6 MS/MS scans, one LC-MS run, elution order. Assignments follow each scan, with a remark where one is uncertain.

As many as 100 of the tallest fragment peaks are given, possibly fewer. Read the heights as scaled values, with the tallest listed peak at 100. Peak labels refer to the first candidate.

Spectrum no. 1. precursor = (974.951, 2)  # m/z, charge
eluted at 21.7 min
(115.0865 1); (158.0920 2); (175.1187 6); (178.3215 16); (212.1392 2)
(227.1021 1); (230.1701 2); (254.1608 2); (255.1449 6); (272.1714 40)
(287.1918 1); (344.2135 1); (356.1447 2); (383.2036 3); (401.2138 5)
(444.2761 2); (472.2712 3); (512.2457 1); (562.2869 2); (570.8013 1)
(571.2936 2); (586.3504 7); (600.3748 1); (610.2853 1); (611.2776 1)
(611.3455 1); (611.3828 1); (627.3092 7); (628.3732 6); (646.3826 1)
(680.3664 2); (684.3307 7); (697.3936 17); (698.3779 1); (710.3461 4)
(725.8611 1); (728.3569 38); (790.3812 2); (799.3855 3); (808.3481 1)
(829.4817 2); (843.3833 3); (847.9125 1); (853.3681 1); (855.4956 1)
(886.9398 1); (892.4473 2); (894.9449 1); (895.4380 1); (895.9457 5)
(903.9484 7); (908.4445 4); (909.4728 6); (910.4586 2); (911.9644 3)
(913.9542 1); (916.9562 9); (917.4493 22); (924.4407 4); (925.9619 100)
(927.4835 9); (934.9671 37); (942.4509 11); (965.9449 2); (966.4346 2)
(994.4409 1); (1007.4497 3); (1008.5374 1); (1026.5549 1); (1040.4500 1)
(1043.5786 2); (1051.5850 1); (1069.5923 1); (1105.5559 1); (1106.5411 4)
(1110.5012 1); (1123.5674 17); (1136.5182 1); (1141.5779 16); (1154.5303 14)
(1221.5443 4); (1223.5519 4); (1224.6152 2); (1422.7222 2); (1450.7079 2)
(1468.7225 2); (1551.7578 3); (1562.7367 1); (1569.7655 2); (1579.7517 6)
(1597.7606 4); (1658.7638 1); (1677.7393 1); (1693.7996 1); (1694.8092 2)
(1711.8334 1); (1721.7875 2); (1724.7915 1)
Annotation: [(175.1187, "y1 +R"), (272.1714, "y2 +P"), (401.2138, "y3 +Q[Deamidated]"), (627.3092, "y5 +PE"), (287.1918, "b1 +[TMT6plex]-G"), (344.2135, "b2 +G"), (472.2712, "b3 +Q"), (628.3732, "b4 +R"), (927.4835, "b7 +SPD"), (1026.5549, "b8 +V"), (1141.5779, "b9 +D"), (571.2936, "b9 2+"), (1677.7393, "b13"), (158.0920, "y1-NH3"), (254.1608, "y2-H2O"), (255.1449, "y2-NH3"), (383.2036, "y3-H2O"), (512.2457, "y4-H2O"), (610.2853, "y5-NH3"), (710.3461, "y6-H3PO4"), (924.4407, "y8-H3PO4"), (1136.5182, "y10-H3PO4"), (1223.5519, "y11-H3PO4"), (611.3455, "b4-NH3"), (697.3936, "b5-H2O"), (698.3779, "b5-NH3"), (909.4728, "b7-H2O"), (910.4586, "b7-NH3"), (1008.5374, "b8-H2O"), (1123.5674, "b9-H2O"), (562.2869, "b9-H2O 2+"), (1224.6152, "b10-H3PO4"), (1450.7079, "b12-H3PO4"), (725.8611, "b12-H3PO4 2+"), (1579.7517, "b13-H3PO4"), (790.3812, "b13-H3PO4 2+"), (444.2761, "a3"), (600.3748, "a4"), (925.9619, "p-H3PO4 2+"), (965.9449, "p-H2O 2+"), (966.4346, "p-NH3 2+"), (227.1021, "int PE"), (356.1447, "int PEQ[Deamidated]"), (230.1701, "cleaved tag")]
First choice: [TMT6plex]-GGQRSPDVDT[Phospho]PEQ[Deamidated]PR - 0.90
Organism: Mus musculus

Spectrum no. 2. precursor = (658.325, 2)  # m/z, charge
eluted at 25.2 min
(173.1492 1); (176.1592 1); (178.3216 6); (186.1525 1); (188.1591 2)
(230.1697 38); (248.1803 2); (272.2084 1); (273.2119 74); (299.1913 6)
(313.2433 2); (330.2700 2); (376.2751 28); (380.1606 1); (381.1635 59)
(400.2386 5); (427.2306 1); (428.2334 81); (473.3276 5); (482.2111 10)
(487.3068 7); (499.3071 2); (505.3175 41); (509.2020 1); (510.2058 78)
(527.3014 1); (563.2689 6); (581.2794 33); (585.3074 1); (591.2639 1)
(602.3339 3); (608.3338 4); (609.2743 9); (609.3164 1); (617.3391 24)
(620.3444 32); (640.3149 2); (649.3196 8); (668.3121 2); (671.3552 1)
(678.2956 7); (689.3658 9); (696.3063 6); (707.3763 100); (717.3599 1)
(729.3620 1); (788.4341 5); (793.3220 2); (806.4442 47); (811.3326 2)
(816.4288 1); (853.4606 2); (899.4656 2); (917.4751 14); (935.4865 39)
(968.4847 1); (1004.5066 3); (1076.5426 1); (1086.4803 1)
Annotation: [(376.2751, "y1 +K[TMT6plex]"), (505.3175, "y2 +E"), (620.3444, "y3 +D"), (707.3763, "y4 +S"), (806.4442, "y5 +V"), (935.4865, "y6 +E"), (381.1635, "b1 +[TMT6plex]-C[Trioxidation]"), (510.2058, "b2 +E"), (609.2743, "b3 +V"), (696.3063, "b4 +S"), (811.3326, "b5 +D"), (487.3068, "y2-H2O"), (602.3339, "y3-H2O"), (689.3658, "y4-H2O"), (788.4341, "y5-H2O"), (917.4751, "y6-H2O"), (591.2639, "b3-H2O"), (678.2956, "b4-H2O"), (793.3220, "b5-H2O"), (482.2111, "a2"), (581.2794, "a3"), (668.3121, "a4"), (649.3196, "p-H2O 2+"), (230.1697, "cleaved tag")]
First choice: [TMT6plex]-C[Trioxidation]EVSDEK[TMT6plex] - 0.90
Organism: Mus musculus

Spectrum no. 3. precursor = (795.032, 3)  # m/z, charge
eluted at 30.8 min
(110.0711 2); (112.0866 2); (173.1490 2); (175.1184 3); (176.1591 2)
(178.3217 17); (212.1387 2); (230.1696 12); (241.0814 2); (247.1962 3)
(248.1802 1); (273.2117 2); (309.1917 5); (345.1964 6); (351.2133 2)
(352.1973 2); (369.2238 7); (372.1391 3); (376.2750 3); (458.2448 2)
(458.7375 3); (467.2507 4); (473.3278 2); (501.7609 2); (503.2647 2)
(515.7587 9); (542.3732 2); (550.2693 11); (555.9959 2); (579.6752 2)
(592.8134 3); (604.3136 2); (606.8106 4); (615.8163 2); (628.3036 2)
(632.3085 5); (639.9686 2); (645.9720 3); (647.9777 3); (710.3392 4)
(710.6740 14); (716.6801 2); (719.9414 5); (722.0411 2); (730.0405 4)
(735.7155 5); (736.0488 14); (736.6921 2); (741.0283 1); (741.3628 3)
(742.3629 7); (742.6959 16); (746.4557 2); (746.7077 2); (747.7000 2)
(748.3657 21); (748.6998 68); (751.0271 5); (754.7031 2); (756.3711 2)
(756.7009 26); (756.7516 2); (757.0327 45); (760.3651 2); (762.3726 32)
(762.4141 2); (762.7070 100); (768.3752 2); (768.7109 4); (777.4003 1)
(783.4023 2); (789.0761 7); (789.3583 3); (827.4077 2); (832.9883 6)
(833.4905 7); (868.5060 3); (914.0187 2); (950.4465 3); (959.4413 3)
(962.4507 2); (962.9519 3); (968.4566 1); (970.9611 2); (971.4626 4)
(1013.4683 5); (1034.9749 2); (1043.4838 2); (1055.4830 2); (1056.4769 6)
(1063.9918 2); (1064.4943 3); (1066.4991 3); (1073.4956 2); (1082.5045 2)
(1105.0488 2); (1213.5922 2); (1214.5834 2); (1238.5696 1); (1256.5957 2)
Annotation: [(175.1184, "y1 +R"), (369.2238, "y3 +PP"), (1073.4956, "y9"), (345.1964, "b1 +[TMT6plex]-D"), (503.2647, "b3 +AS"), (632.3085, "b4 +Q[Deamidated]"), (760.3651, "b5 +Q"), (458.7375, "b6 2+ +R"), (515.7587, "b7 2+ +N"), (351.2133, "y3-H2O"), (352.1973, "y3-NH3"), (1055.4830, "y9-H2O"), (628.3036, "y11-H3PO4 2+"), (827.4077, "y14-H3PO4 2+"), (970.9611, "y17-H3PO4 2+"), (550.2693, "b8-H3PO4 2+"), (606.8106, "b9-H3PO4 2+"), (604.3136, "a4"), (762.3726, "p-H3PO4 3+"), (789.3583, "p-NH3 3+"), (112.0866, "imm R-NH3"), (230.1696, "cleaved tag")]
First choice: [TMT6plex]-DASQ[Deamidated]QRNS[Phospho]LPSSC[Methylthio]QRPPR - 0.85
Organism: Mus musculus

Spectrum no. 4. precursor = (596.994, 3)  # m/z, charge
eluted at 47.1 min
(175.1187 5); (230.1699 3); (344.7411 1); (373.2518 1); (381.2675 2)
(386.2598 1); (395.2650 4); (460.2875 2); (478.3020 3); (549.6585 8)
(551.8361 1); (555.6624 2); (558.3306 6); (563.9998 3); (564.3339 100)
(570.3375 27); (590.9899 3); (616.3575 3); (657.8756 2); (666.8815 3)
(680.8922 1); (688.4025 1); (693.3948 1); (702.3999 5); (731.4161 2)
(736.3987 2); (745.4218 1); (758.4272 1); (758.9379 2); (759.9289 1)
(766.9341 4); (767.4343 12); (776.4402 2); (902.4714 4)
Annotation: [(175.1187, "y1 +R"), (460.2875, "y4 +TAL"), (736.3987, "y6 +FE"), (344.7411, "b2 2+ +[TMT6plex]-TK[TMT6plex]"), (395.2650, "b3 2+ +T"), (902.4714, "y8-H3PO4"), (680.8922, "y10-H3PO4 2+"), (386.2598, "b3-H2O 2+"), (478.3020, "b5-H3PO4 2+"), (551.8361, "b6-H3PO4 2+"), (616.3575, "b7-H3PO4 2+"), (666.8815, "b8-H3PO4 2+"), (702.3999, "b9-H3PO4 2+"), (758.9379, "b10-H3PO4 2+"), (564.3339, "p-H3PO4 3+"), (590.9899, "p-H2O 3+"), (230.1699, "cleaved tag")]
First choice: [TMT6plex]-TK[TMT6plex]TPS[Phospho]FETALR - 0.65; or [TMT6plex]-TK[TMT6plex]T[Phospho]PSFETALR - 0.30
Localization is not certain.
Organism: Mus musculus

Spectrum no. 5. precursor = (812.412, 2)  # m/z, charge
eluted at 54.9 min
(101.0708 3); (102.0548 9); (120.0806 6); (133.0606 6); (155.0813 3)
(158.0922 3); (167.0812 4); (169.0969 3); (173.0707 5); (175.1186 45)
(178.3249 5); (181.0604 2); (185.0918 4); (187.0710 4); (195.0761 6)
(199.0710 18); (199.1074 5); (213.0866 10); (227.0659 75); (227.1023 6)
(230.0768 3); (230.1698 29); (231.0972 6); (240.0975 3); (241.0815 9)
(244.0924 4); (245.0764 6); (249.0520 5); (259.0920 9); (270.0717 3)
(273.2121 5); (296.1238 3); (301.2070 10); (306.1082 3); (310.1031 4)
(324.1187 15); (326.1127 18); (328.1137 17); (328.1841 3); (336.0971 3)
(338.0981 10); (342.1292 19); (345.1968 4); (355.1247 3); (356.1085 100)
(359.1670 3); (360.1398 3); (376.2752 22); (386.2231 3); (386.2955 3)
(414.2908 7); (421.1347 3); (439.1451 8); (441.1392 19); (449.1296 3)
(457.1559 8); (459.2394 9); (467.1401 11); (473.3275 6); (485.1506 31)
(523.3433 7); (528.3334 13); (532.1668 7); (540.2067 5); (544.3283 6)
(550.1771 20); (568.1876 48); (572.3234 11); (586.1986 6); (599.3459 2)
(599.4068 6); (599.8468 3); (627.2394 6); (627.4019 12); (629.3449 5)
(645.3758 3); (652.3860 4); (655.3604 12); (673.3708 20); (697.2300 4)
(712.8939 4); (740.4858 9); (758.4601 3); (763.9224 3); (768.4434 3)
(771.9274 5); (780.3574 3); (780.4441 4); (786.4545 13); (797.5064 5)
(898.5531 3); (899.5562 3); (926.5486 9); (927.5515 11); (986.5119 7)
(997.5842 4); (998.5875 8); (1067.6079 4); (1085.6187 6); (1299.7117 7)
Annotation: [(175.1186, "y1 +R"), (326.1127, "y2 +C[Trioxidation]"), (441.1392, "y3 +D"), (540.2067, "y4 +V"), (627.2394, "y5 +S"), (301.2070, "b1 +[TMT6plex]-A"), (414.2908, "b2 +I"), (528.3334, "b3 +N"), (627.4019, "b4 +V"), (740.4858, "b5 +L"), (797.5064, "b6 +G"), (926.5486, "b7 +E"), (997.5842, "b8 +A"), (158.0922, "y1-NH3"), (273.2121, "a1"), (386.2955, "a2"), (599.4068, "a4"), (898.5531, "a7"), (102.0548, "imm E"), (230.1698, "cleaved tag"), (899.5562, "a7 13C")]
First choice: [TMT6plex]-AINVLGEASVDC[Trioxidation]R - 0.90
Organism: Mus musculus

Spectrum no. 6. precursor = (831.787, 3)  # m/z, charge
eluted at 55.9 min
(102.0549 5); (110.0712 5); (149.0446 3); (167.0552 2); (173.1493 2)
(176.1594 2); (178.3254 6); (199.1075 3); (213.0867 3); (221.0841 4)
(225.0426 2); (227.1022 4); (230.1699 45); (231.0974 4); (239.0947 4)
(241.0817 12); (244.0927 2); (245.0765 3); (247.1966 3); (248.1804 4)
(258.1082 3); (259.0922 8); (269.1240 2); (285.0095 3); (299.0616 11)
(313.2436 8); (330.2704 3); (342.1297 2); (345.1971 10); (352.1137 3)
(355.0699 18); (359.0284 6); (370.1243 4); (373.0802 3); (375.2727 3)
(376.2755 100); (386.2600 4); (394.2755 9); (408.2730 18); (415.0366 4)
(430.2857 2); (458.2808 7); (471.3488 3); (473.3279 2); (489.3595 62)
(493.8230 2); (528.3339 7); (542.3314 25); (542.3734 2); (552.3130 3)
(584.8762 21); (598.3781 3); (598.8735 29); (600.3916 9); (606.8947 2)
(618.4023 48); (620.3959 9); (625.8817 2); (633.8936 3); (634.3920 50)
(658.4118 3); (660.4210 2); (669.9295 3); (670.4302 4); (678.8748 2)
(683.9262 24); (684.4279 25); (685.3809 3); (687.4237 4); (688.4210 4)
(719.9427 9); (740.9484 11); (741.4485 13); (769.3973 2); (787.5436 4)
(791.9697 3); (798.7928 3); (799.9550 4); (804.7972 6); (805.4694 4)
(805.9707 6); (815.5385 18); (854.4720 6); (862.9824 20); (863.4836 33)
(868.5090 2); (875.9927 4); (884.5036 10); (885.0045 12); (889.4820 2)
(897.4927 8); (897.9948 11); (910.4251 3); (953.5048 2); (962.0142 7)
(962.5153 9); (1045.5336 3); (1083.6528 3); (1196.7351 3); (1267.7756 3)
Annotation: [(376.2755, "y1 +K[TMT6plex]"), (489.3595, "y2 +L"), (618.4023, "y3 +E"), (345.1971, "b1 +[TMT6plex]-D"), (458.2808, "b2 +L"), (815.5385, "b3 +K[TMT6plex]"), (408.2730, "b3 2+"), (1083.6528, "b6 +PGN"), (542.3314, "b6 2+"), (1196.7351, "b7 +L"), (598.8735, "b7 2+"), (1267.7756, "b8 +A"), (634.3920, "b8 2+"), (683.9262, "b9 2+ +V"), (740.9484, "b10 2+ +N"), (805.4694, "b11 2+ +E"), (862.9824, "b12 2+ +D"), (471.3488, "y2-H2O"), (600.3916, "y3-H2O"), (625.8817, "b8-NH3 2+"), (854.4720, "b12-NH3 2+"), (430.2857, "a2"), (787.5436, "a3"), (244.0927, "int NE"), (245.0765, "int ED"), (269.1240, "int PGN"), (552.3130, "int PGNLAV"), (102.0549, "imm E"), (230.1699, "cleaved tag"), (684.4279, "b9 2+ 13C"), (741.4485, "b10 2+ 13C"), (805.9707, "b11 2+ 13C"), (863.4836, "b12 2+ 13C")]
First choice: [TMT6plex]-DLK[TMT6plex]PGNLAVNEDC[Methylthio]ELK[TMT6plex] isolated at M+2 - 0.98

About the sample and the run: Taxon: Mus musculus. Sample details: strain: C57BL/6J; material: quadriceps muscle; extract: TiO2 phosphopeptide enrichment (acetyl-lysine flow-through); sex: female; mixed groups: young, aged, aged + Corylin, pooled reference. Protein cleavage by trypsin. Instrument: Orbitrap Fusion Lumos.